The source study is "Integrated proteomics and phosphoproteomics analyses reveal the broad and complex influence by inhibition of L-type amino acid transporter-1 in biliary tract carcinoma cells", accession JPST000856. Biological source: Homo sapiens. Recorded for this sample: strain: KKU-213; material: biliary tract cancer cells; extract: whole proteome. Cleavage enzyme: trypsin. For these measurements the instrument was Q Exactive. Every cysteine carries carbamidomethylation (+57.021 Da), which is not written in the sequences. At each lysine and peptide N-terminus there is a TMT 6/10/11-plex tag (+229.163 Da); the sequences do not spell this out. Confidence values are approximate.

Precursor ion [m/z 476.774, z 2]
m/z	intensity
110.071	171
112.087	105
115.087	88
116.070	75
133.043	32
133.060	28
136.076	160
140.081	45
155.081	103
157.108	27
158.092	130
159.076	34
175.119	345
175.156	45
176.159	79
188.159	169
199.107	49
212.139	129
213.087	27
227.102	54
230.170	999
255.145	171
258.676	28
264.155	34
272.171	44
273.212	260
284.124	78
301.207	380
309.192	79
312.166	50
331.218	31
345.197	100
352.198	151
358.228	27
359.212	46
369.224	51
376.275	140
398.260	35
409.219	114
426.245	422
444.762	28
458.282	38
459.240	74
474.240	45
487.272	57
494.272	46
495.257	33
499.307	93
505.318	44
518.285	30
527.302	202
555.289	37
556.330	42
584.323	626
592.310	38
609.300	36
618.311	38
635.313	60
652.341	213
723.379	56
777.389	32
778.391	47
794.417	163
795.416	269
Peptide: APEGPPR
Confidence in the match: almost certain
Other contenders: none
Calculated monoisotopic mass: 951.5341 Da
Intensity explained: 64%
Cleavages seen: 6 of 6
Precursor neutral mass: 951.533 Da
Order taken from the database: none
Annotation: 175.119 = y1 +R, 272.171 = y2 +P, 369.224 = y3 +P, 426.245 = y4 +G, 555.289 = y5 +E, 652.341 = y6 +P, 301.207 = b1 +A, 398.260 = b2 +P, 527.302 = b3 +E, 584.323 = b4 +G, 157.108 = y1-H2O, 158.092 = y1-NH3, 255.145 = y2-NH3, 352.198 = y3-NH3, 409.219 = y4-NH3, 635.313 = y6-NH3, 273.212 = a1, 499.307 = a3, 556.330 = a4, 155.081 = internal GP, 199.107 = internal PE-CO, 227.102 = internal PE, 284.124 = internal PEG, 112.087 = immonium R-NH3, 230.170 = whole tag